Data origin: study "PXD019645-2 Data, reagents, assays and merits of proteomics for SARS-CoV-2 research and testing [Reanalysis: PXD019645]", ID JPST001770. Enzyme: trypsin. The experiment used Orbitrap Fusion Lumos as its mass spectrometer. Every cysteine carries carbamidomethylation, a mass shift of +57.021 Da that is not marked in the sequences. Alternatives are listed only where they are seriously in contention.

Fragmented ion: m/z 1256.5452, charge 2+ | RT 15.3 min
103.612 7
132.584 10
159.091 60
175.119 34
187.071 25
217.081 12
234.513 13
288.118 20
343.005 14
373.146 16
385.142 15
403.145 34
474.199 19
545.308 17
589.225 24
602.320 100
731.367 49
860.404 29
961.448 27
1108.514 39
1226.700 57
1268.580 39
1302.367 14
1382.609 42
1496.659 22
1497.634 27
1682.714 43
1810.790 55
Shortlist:
1. DTGEWLGAWNNCFTEEGPSSVR [0.99]
Formula: C108H154N30O38S | Error: -0.1 ppm | Intensity explained: 82% | Order not fixed by the main ion series: D1-T2, G3-E4, G7-A8, P18-V21
Peaks accounted for:
103.612 7 ?
132.584 10 ?
159.091 60 imm(W)
175.119 34 y1
187.071 25 int. GE
217.081 12 b2
234.513 13 ?
288.118 20 int. TGE
343.005 14 ?
373.146 16 ?
385.142 15 b4-H2O
403.145 34 b4
474.199 19 int. TGEW
545.308 17 y5
589.225 24 b5
602.320 100 y6
731.367 49 y7
860.404 29 y8
961.448 27 y9
1108.514 39 y10
1226.700 57 ?
1268.580 39 y11
1302.367 14 ?
1382.609 42 y12
1496.659 22 y13
1497.634 27 ?
1682.714 43 y14
1810.790 55 y16